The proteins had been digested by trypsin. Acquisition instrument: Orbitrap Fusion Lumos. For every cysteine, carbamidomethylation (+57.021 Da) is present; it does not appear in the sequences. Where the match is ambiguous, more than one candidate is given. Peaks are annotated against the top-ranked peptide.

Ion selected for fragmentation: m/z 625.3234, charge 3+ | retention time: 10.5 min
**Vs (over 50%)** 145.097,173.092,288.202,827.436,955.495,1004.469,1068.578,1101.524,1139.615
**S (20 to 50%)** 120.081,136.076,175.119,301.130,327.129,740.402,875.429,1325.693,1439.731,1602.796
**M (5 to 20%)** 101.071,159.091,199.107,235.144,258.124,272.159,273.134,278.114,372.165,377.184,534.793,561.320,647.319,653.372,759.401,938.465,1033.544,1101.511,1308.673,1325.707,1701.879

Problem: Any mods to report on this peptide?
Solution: Nope.

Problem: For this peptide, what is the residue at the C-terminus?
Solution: That is arginine (R).

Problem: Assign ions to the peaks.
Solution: 175.119 is y1 +R | 288.202 is y2 +I | 653.372 is y5 +HEV | 740.402 is y6 +S | 827.436 is y7 +S | 955.495 is y8 +Q | 1068.578 is y9 +L | 534.793 is y9^2 | 1139.615 is y10 +A | 1325.693 is y11 +W | 1439.731 is y12 +N | 1602.796 is y13 +Y | 1701.879 is y14 +V | 173.092 is b2 +TA | 272.159 is b3 +V | 938.465 is y8-17 | 1308.673 is y11-17 | 145.097 is a2 | 258.124 is int. WA | 273.134 is int. NW-28 | 278.114 is int. YN | 301.130 is int. NW | 372.165 is int. NWA | 377.184 is int. VYN | 101.071 is immonium Q | 136.076 is immonium Y | 159.091 is immonium W

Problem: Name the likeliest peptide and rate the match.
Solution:
1. TAVYNWALQSSHEVIR: 99%

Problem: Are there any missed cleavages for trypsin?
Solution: Missed sites: 0.